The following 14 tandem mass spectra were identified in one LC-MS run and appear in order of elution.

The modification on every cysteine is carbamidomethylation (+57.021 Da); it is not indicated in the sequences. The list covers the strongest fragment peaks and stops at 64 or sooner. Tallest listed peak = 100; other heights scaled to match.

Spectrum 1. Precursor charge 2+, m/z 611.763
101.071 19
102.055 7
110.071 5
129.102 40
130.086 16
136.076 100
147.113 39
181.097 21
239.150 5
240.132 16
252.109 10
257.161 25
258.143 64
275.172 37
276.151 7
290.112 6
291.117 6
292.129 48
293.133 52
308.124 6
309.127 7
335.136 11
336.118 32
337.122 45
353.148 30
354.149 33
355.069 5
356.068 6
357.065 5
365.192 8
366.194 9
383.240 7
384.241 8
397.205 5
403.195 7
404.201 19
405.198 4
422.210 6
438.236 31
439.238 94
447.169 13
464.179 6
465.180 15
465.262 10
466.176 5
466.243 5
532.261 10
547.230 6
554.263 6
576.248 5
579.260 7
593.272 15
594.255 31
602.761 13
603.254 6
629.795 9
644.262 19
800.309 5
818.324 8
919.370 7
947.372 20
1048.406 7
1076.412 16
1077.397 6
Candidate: GERGEDSSEEK
Estimated probability: 0.90
Chemical formula: C46H75N15O24
Explained intensity: 26%
Organism: Homo sapiens
Peak identities:
y1 147.113
y2 276.151
y3 405.198
y5 579.260
b6 644.262
b8 818.324
b9 947.372
b10 1076.412
y1-H2O 129.102
y1-NH3 130.086
y2-H2O 258.143
b8-H2O 800.309
b9-H2O^2 465.180
a9 919.370
prec-H2O^2 602.761
prec-NH3^2 603.254
immonium E 102.055

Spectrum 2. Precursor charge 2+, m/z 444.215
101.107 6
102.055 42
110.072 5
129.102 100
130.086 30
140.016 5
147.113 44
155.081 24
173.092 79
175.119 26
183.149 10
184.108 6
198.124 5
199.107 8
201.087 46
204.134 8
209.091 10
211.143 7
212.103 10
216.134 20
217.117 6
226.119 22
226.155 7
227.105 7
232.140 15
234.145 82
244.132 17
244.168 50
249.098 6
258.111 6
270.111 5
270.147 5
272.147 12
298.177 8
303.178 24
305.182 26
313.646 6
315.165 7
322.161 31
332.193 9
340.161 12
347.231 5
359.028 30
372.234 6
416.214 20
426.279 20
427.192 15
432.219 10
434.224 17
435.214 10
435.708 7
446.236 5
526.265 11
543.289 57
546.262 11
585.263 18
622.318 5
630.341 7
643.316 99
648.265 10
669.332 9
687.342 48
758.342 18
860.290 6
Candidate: AEGSPNQGK
Estimated probability: 0.99
Chemical formula: C35H58N12O15
Explained intensity: 42%
Organism: Homo sapiens
Peak identities:
y1 147.113
y2 204.134
y3 332.193
y4 446.236
y5 543.289
y5^2 272.147
y7 687.342
b2 201.087
b3 258.111
y1-H2O 129.102
y1-NH3 130.086
y3-NH3 315.165
y5-NH3 526.265
y7-H2O 669.332
a2 173.092
int(PNQ) 340.161
int(SPNQ) 427.192
immonium K 101.107
immonium E 102.055
Likely also present: KDPNAEGR, 2+, precursor 443.72. Ions: y1 175.119, y2 232.140, y4 432.219, y5 546.262, y6 643.316, y7 758.342

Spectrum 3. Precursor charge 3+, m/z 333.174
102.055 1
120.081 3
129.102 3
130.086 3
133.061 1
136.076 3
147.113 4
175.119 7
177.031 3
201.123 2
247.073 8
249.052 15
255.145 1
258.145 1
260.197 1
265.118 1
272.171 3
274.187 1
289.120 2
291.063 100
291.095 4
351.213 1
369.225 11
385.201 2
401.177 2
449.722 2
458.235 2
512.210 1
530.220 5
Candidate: VEERDPPR
Estimated probability: 0.90
Chemical formula: C41H68N14O15
Explained intensity: 16%
Organism: Homo sapiens
Peak identities:
y1 175.119
y2 272.171
y3 369.225
y6^2 385.201
y7^2 449.722
y2-NH3 255.145
y3-H2O 351.213
a2 201.123
immonium E 102.055

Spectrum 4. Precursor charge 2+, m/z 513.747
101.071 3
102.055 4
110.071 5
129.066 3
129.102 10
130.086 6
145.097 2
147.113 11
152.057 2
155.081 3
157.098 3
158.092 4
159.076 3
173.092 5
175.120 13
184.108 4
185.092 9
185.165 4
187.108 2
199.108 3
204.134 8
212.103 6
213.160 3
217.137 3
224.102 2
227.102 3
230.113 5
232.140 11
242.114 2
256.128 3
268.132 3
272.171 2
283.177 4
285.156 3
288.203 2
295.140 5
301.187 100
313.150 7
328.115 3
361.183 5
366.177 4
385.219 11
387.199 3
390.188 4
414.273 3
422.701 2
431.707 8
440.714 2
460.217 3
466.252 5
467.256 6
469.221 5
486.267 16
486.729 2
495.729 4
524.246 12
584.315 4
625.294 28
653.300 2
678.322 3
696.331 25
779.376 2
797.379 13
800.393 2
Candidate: AGTTATYEGR
Estimated probability: 0.99
Chemical formula: C42H67N13O17
Explained intensity: 34%
Organism: Homo sapiens
Peak identities:
y1 175.120
y2 232.140
y3 361.183
y4 524.246
y5 625.294
y5^2 313.150
y6 696.331
y7 797.379
b2 129.066
b3 230.113
y1-NH3 158.092
y6-H2O 678.322
y7-H2O 779.376
y7-H2O^2 390.188
y8-H2O^2 440.714
y9-H2O^2 469.221
b3-H2O 212.103
a2 101.071
immonium E 102.055

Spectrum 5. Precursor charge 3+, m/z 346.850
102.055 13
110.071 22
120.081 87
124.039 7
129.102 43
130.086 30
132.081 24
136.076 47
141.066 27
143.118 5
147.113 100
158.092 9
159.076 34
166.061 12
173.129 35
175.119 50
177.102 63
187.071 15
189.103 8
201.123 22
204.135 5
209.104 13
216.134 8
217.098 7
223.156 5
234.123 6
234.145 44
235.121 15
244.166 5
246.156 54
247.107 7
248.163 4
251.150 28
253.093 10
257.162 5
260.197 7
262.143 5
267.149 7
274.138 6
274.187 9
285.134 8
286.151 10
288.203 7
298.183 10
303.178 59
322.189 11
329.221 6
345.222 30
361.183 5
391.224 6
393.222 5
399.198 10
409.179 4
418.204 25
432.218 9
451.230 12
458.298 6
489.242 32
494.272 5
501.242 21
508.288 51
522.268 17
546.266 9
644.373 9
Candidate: GEAHQEVLR
Estimated probability: 0.90
Chemical formula: C43H71N15O15
Explained intensity: 13%
Peak identities:
y1 175.119
y2 288.203
y5 644.373
y6^2 391.224
b2 187.071
y1-NH3 158.092
a2 159.076
immonium E 102.055
immonium H 110.071

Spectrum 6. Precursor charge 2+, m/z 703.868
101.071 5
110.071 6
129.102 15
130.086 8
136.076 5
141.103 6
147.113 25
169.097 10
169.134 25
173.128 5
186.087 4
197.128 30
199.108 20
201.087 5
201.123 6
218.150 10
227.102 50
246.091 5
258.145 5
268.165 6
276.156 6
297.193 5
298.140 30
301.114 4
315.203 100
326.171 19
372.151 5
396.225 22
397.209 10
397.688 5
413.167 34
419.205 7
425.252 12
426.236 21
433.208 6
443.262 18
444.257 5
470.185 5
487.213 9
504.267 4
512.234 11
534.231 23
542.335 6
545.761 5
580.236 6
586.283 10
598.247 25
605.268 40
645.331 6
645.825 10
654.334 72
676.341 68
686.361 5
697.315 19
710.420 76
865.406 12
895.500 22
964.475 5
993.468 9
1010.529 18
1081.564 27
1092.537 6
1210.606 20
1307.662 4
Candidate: VPEADGQPAVQPAK
Estimated probability: 0.99
Chemical formula: C61H99N17O21
Explained intensity: 79%
Organism: Homo sapiens
Peak identities:
y1 147.113
y2 218.150
y3 315.203
y4 443.262
y5 542.335
y7 710.420
y9 895.500
y10 1010.529
y11 1081.564
y12 1210.606
y13 1307.662
y13^2 654.334
b2 197.128
b3 326.171
b4 397.209
b5 512.234
b7 697.315
b9 865.406
b10 964.475
b11 1092.537
y1-H2O 129.102
y1-NH3 130.086
y2-NH3 201.123
y3-H2O 297.193
y4-H2O 425.252
y4-NH3 426.236
y13-H2O^2 645.331
y13-NH3^2 645.825
a2 169.134
int(PA-CO) 141.103
int(PA) 169.097
int(GQ) 186.087
int(PE-CO) 199.108
int(EA) 201.087
int(PE) 227.102
int(PAV) 268.165
int(PEA) 298.140
int(DGQ) 301.114
int(ADGQ) 372.151
int(QPAV) 396.225
int(PEAD) 413.167
int(PEADG) 470.185
int(PEADGQ) 598.247
immonium Q 101.071

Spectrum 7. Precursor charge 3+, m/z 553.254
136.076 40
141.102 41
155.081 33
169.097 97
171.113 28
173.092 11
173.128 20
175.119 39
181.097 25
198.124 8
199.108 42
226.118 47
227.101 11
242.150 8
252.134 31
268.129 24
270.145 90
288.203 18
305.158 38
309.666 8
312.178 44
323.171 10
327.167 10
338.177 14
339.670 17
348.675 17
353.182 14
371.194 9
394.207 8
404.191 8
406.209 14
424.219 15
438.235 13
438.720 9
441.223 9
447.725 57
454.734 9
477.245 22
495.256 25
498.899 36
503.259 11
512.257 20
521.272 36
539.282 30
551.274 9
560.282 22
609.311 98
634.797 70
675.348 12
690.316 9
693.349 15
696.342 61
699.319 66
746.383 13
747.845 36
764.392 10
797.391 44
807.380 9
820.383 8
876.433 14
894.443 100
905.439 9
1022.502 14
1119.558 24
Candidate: YPEGSSEEREAFTR
Estimated probability: 0.90
Chemical formula: C70H104N20O27
Explained intensity: 19%
Organism: Homo sapiens
Peak identities:
y1 175.119
y7^2 454.734
y11^2 634.797
y12^2 699.319
y13^2 747.845
y13^3 498.899
y3-NH3 406.209
y4-NH3 477.245
y12-H2O^2 690.316
immonium Y 136.076

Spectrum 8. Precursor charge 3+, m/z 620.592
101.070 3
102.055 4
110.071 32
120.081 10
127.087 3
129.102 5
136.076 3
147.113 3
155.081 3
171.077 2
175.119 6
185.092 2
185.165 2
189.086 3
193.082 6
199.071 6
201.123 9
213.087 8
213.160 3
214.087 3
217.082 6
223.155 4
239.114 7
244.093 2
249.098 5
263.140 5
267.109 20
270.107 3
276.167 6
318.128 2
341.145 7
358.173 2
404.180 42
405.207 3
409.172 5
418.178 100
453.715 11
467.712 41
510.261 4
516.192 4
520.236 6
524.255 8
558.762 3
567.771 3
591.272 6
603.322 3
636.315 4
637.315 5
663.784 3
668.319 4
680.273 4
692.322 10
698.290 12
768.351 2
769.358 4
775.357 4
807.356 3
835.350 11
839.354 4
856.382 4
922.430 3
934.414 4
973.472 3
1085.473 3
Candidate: ESSETPDQFM[Oxidation]TADETR
Estimated probability: 0.90
Chemical formula: C74H114N20O34S
Explained intensity: 16%
Organism: Homo sapiens
Peak identities:
y1 175.119
y2 276.167
y3 405.207
y4 520.236
y5 591.272
y6 692.322
y7 839.354
y11^2 663.784
b2 217.082
y7-CH4SO 775.357
y8-CH4SO 922.430
b2-H2O 199.071
b5-H2O 516.192
a1 102.055
a2 189.086
immonium Q 101.070
immonium F 120.081

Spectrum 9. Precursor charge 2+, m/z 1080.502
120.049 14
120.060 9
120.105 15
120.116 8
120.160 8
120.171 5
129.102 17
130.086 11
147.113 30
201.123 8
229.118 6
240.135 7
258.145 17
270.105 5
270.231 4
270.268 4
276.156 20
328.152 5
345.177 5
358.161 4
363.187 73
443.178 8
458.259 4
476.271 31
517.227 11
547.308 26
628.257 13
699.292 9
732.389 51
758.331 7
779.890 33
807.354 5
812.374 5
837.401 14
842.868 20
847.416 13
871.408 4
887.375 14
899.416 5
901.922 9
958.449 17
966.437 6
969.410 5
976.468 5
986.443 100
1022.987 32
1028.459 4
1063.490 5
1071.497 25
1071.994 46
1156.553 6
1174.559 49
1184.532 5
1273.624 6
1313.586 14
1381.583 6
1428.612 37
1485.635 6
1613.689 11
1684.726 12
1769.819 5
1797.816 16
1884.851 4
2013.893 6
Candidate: LDHSM[Oxidation]CIIPWPVTCASEK
Estimated probability: 0.90
Chemical formula: C93H146N24O29S3
Explained intensity: 48%
Organism: Homo sapiens
Peak identities:
y1 147.113
y2 276.156
y3 363.187
y10 1174.559
y16^2 966.437
b2 229.118
b8 986.443
b15 1797.816
b15^2 899.416
b16 1884.851
b17 2013.893
y1-H2O 129.102
y1-NH3 130.086
y2-H2O 258.145
y3-H2O 345.177
y10-H2O 1156.553
a2 201.123
a8 958.449
a15 1769.819
prec-H2O^2 1071.497
prec-NH3^2 1071.994

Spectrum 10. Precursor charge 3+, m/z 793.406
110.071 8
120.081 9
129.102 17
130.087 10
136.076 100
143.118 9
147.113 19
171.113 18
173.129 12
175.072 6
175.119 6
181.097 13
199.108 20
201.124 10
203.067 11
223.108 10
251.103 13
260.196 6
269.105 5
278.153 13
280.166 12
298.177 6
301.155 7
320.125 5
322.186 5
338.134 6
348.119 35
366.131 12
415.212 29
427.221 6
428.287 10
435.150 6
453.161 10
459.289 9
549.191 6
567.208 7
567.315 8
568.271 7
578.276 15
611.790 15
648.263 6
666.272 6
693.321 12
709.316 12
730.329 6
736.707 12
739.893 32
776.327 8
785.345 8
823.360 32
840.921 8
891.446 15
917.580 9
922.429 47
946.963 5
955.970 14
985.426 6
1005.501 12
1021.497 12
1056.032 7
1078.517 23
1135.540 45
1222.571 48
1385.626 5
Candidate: VAPTVETSDPYADDPVRHPALK
Estimated probability: 0.99
Chemical formula: C105H164N28O35
Explained intensity: 36%
Organism: Homo sapiens
Peak identities:
y1 147.113
y2 260.196
y4 428.287
y8^2 459.289
y13^2 739.893
y15^2 840.921
y16^2 891.446
y17^2 955.970
y18^2 1005.501
y19^2 1056.032
y20^3 736.707
b2 171.113
y1-H2O 129.102
y1-NH3 130.087
y17-H2O^2 946.963
a2 143.118
int(PTV-H2O) 280.166
int(PTV) 298.177
int(PTVE) 427.221
immonium H 110.071
immonium Y 136.076

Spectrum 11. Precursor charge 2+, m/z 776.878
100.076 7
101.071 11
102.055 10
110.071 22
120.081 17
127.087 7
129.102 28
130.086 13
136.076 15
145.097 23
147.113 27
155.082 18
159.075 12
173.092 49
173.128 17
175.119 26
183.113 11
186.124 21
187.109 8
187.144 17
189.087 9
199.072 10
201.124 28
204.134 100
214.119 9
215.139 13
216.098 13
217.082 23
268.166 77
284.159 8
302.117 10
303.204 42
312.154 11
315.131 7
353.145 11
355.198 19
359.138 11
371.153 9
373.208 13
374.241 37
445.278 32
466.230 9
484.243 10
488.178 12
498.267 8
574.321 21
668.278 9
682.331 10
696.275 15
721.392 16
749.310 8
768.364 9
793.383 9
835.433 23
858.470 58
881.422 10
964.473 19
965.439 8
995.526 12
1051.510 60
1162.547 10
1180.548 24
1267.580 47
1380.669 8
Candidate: ATLSESENFEAAVGK
Estimated probability: 0.99
Chemical formula: C66H105N17O26
Explained intensity: 73%
Organism: Homo sapiens
Peak identities:
y1 147.113
y2 204.134
y3 303.204
y4 374.241
y5 445.278
y6 574.321
y7 721.392
y8 835.433
y9 964.473
y10 1051.510
y11 1180.548
y12 1267.580
y13 1380.669
b2 173.092
b4 373.208
y1-H2O 129.102
y1-NH3 130.086
y2-H2O 186.124
y2-NH3 187.109
y11-H2O 1162.547
y13-NH3^2 682.331
b2-H2O 155.082
b3-H2O 268.166
b4-H2O 355.198
b5-H2O 484.243
a2 145.097
prec-NH3^2 768.364
int(LS-CO) 173.128
int(LS-H2O) 183.113
int(TL-CO) 187.144
int(SE-CO) 189.087
int(SE-H2O) 199.072
int(LS) 201.124
int(TL) 215.139
int(SE) 217.082
immonium E 102.055
immonium F 120.081

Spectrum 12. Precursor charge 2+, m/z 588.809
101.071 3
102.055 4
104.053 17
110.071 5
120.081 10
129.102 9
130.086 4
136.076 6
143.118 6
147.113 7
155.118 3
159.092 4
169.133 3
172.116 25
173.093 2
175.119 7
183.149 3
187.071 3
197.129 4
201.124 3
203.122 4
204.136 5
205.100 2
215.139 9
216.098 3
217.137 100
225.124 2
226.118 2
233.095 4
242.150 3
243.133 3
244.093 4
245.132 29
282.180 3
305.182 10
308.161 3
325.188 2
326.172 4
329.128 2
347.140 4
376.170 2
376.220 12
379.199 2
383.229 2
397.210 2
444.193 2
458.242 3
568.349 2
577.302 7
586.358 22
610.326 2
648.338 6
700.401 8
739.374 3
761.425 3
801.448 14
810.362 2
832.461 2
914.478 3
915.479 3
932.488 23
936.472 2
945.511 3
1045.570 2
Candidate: MIMTNPIATGK
Estimated probability: 0.99
Chemical formula: C50H89N13O15S2
Explained intensity: 65%
Peak identities:
y1 147.113
y2 204.136
y3 305.182
y4 376.220
y6 586.358
y7 700.401
y8 801.448
y9 932.488
y10 1045.570
b2 245.132
b3 376.170
y1-H2O 129.102
y1-NH3 130.086
y6-H2O 568.349
y9-H2O 914.478
a2 217.137
int(AT) 173.093
int(MT-CO) 205.100
int(TN) 216.098
int(MT) 233.095
int(PIA) 282.180
int(NPI) 325.188
int(MTN-H2O) 329.128
int(MTN) 347.140
int(PIAT) 383.229
int(MTNP) 444.193
immonium M 104.053
y9-H2O isotope 915.479

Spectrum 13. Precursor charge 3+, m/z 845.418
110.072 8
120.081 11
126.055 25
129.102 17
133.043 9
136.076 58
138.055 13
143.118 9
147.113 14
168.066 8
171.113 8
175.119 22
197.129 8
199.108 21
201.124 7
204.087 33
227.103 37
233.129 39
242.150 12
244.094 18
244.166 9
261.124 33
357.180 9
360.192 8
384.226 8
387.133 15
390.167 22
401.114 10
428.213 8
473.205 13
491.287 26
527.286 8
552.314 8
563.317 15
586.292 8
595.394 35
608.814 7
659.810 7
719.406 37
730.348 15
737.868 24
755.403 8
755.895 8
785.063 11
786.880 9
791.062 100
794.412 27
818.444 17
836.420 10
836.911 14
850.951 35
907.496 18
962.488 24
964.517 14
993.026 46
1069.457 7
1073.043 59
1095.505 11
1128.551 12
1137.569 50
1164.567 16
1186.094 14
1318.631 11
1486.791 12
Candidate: YPECGNLLLRPSGDGADGVSVTTR
Estimated probability: 0.99
Chemical formula: C106H172N32O38S
Explained intensity: 64%
Organism: Homo sapiens
Peak identities:
y1 175.119
y5 563.317
y7 719.406
y10 962.488
y14 1318.631
y15^2 737.868
y16^2 794.412
y17^2 850.951
y18^2 907.496
y19^2 964.517
y20^2 993.026
y21^2 1073.043
y22^2 1137.569
y23^2 1186.094
y23^3 791.062
b2 261.124
b3 390.167
b10^2 608.814
b14^2 786.880
y3-NH3 360.192
y22-H2O^2 1128.551
a2 233.129
int(PE-CO) 199.108
int(VT) 201.124
int(PE) 227.103
int(DGA) 244.094
int(PEC) 387.133
immonium C(cam) 133.043
immonium Y 136.076

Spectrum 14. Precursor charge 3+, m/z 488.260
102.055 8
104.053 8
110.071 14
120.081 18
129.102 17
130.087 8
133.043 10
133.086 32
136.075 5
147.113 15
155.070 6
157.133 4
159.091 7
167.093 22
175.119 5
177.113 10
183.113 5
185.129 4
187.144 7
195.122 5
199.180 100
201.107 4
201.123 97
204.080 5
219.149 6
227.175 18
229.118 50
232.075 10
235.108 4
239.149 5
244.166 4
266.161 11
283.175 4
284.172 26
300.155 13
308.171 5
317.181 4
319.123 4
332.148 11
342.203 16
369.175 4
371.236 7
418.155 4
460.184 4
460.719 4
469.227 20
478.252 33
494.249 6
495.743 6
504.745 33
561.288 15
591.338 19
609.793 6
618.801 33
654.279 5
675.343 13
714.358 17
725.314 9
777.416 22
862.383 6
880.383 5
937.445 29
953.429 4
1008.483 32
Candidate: LLDICAAM[Oxidation]GLLEK
Estimated probability: 0.98
Chemical formula: C63H111N15O20S2
Explained intensity: 39%
Organism: Homo sapiens
Peak identities:
y1 147.113
y3^2 195.122
y7 777.416
y9 1008.483
y9^2 504.745
y10^2 561.288
y11^2 618.801
y12^2 675.343
b2 227.175
b3 342.203
y1-H2O 129.102
y1-NH3 130.087
y9-H2O^2 495.743
y11-H2O^2 609.793
a2 199.180
int(DICA) 460.184
immonium E 102.055
immonium M 104.053
immonium C(cam) 133.043

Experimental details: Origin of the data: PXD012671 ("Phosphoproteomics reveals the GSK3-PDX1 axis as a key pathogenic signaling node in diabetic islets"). The study covers Homo sapiens and Mus musculus. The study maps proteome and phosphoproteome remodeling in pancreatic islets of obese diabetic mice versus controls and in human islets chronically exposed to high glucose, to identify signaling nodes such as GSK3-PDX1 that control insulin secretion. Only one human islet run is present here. Recorded for this sample: material: pancreatic islets. Protease: trypsin. Instrument and fragmentation method: Q Exactive, HCD.